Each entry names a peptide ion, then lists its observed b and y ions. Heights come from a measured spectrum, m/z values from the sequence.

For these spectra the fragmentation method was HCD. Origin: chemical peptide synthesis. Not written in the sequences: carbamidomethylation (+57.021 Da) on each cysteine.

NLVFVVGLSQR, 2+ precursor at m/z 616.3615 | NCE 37
175.119; I=16 y1
228.134; I=68 b2
303.178; I=4 y2
327.203; I=58 b3
390.210; I=9 y3
474.271; I=7 b4
503.294; I=6 y4
560.315; I=45 y5
573.340; I=2 b5
659.383; I=51 y6
758.452; I=38 y7
905.520; I=100 y8
1004.589; I=37 y9

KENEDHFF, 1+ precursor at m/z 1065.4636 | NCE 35
258.145; I=7 b2
313.155; I=16 y2
372.188; I=7 b3
450.214; I=66 y3
501.230; I=24 b4
565.241; I=19 y4
616.257; I=63 b5
694.283; I=8 y5
753.316; I=100 b6
808.326; I=19 y6
900.385; I=65 b7
937.369; I=8 y7

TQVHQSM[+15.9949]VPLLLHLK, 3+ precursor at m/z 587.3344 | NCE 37
147.113; I=43 y1
230.114; I=46 b2
260.197; I=24 y2
341.169; I=23 b6 2+
397.256; I=51 y3
414.687; I=13 b7 2+
417.284; I=31 y7 2+
466.241; I=15 b4
510.340; I=24 y4
594.299; I=21 b5
623.424; I=50 y5
681.331; I=43 b6
736.508; I=33 y6
828.367; I=48 b7
833.561; I=100 y7
927.435; I=19 b8

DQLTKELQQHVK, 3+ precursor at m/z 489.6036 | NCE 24
147.113; I=3 y1
244.093; I=31 b2
246.181; I=3 y2
357.177; I=3 b3
376.724; I=3 y6 2+
383.240; I=3 y3
441.246; I=1 y7 2+
505.293; I=8 y8 2+
511.299; I=5 y4
555.817; I=38 y9 2+
611.315; I=3 b10 2+
612.359; I=100 y10 2+
639.357; I=6 y5
660.849; I=2 b11 2+
715.362; I=4 b6
752.441; I=3 y6
828.446; I=1 b7
881.484; I=4 y7

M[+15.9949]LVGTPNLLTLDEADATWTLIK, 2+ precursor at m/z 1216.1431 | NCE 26
147.113; I=3 y1
260.197; I=4 y2
261.127; I=60 b2
360.195; I=100 b3
373.281; I=10 y3
417.217; I=11 b4
474.329; I=15 y4
518.264; I=62 b5
660.408; I=15 y5
729.360; I=3 b7
761.456; I=14 y6
832.493; I=15 y7
842.444; I=12 b8
947.520; I=12 y8
955.528; I=15 b9
957.515; I=26 y17 2+
1018.557; I=12 y9
1086.083; I=4 y20 2+
1147.599; I=18 y10
1169.660; I=4 b11
1262.626; I=37 y11
1375.710; I=30 y12
1476.758; I=49 y13
1589.842; I=30 y14
1914.022; I=33 y17

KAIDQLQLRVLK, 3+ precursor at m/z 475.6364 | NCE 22
147.113; I=11 y1
428.250; I=8 b4
499.329; I=22 y8 2+
533.822; I=3 b9 2+
556.309; I=6 b5
556.843; I=11 y9 2+
583.356; I=8 b10 2+
613.385; I=36 y10 2+
628.450; I=6 y5
639.898; I=33 b11 2+
648.904; I=100 y11 2+
756.509; I=6 y6

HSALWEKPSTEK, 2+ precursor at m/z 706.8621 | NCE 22
147.113; I=11 y1
225.098; I=100 b2
296.135; I=33 b3
409.219; I=56 b4
561.288; I=78 y5
595.299; I=22 b5
633.809; I=33 b11 2+
638.333; I=78 y11 2+
724.341; I=44 b6
818.425; I=44 y7
852.436; I=44 b7
1004.505; I=67 y8
1117.589; I=33 y9
1188.626; I=78 y10
1275.658; I=22 y11

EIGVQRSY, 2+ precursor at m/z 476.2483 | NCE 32
182.081; I=30 y1
243.134; I=4 b2
269.113; I=3 y2
300.155; I=1 b3
326.674; I=2 y5 2+
425.214; I=14 y3
553.273; I=64 y4
652.341; I=10 y5
709.363; I=100 y6
770.416; I=2 b7
822.447; I=2 y7

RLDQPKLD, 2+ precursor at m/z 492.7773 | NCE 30
247.129; I=23 y2
257.143; I=5 b4 2+
270.192; I=2 b2
305.669; I=3 b5 2+
369.716; I=20 b6 2+
375.224; I=4 y3
385.219; I=32 b3
426.259; I=100 b7 2+
472.277; I=10 y4
513.278; I=96 b4
600.335; I=2 y5
610.331; I=4 b5
738.426; I=33 b6

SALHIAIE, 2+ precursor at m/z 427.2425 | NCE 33
148.060; I=81 y1
159.076; I=5 b2
261.145; I=11 y2
261.655; I=3 b5 2+
297.174; I=3 b6 2+
409.219; I=59 b4
522.303; I=50 b5
582.325; I=1 y5
593.341; I=100 b6
695.409; I=2 y6
706.425; I=10 b7

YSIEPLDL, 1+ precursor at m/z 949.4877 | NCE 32
247.129; I=14 y2
251.103; I=15 b2
360.213; I=10 y3
364.187; I=7 b3
457.266; I=100 y4
493.229; I=11 b4
586.308; I=5 y5
590.282; I=3 b5

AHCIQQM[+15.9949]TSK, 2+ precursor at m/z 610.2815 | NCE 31
147.113; I=5 y1
209.103; I=100 b2
234.145; I=6 y2
335.193; I=6 y3
369.134; I=28 b3
482.218; I=11 b4
574.763; I=33 y9 2+
610.277; I=84 b5
738.345; I=16 y6
851.429; I=20 y7
885.371; I=4 b7
1011.460; I=61 y8